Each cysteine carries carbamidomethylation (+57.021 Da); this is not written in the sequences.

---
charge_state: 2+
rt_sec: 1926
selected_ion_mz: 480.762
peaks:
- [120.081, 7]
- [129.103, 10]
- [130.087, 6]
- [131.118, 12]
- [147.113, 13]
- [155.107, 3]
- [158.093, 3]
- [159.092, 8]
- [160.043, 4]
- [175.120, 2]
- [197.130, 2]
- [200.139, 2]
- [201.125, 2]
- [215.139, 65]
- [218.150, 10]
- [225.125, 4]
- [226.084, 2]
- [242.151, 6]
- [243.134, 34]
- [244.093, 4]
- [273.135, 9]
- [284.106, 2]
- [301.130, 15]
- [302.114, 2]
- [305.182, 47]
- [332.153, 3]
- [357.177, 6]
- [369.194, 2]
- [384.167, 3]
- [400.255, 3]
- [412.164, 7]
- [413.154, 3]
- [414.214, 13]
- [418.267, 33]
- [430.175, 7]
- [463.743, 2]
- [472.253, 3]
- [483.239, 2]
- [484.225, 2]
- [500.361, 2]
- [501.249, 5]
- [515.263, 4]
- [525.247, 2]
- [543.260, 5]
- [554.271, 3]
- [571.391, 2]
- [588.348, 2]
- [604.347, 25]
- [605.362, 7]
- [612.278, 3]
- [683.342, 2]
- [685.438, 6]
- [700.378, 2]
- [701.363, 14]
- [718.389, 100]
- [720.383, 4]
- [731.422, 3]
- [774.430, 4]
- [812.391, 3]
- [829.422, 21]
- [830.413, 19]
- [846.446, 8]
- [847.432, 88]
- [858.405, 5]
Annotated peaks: 147.113 -> y1; 218.150 -> y2; 305.182 -> y3; 418.267 -> y4; 604.347 -> y5; 718.389 -> y6; 847.432 -> y7; 243.134 -> b2; 357.177 -> b3; 543.260 -> b4; 129.103 -> y1-H2O; 130.087 -> y1-NH3; 200.139 -> y2-H2O; 201.125 -> y2-NH3; 400.255 -> y4-H2O; 700.378 -> y6-H2O; 701.363 -> y6-NH3; 829.422 -> y7-H2O; 830.413 -> y7-NH3; 225.125 -> b2-H2O; 525.247 -> b4-H2O; 215.139 -> a2; 515.263 -> a4; 472.253 -> p-NH3++; 244.093 -> internal-Q(deam)N; 273.135 -> internal-NW-CO; 301.130 -> internal-NW; 414.214 -> internal-NWL; 430.175 -> internal-Q(deam)NW; 501.249 -> internal-NWLS; 159.092 -> W immonium
Candidates:
  IQ(deam)NWLSAK - 98%
Cleavages seen: 7 of 7; Source protein: Cyclic GMP-AMP synthase (CGAS, Q8N884); Organism: Homo sapiens; Observed mass: 959.509 Da

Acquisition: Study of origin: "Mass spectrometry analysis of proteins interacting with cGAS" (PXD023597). The biological source of the sample is Homo sapiens. Proteins were cut into peptides with trypsin. Tandem mass spectra were obtained on LTQ Orbitrap Elite by means of HCD fragmentation.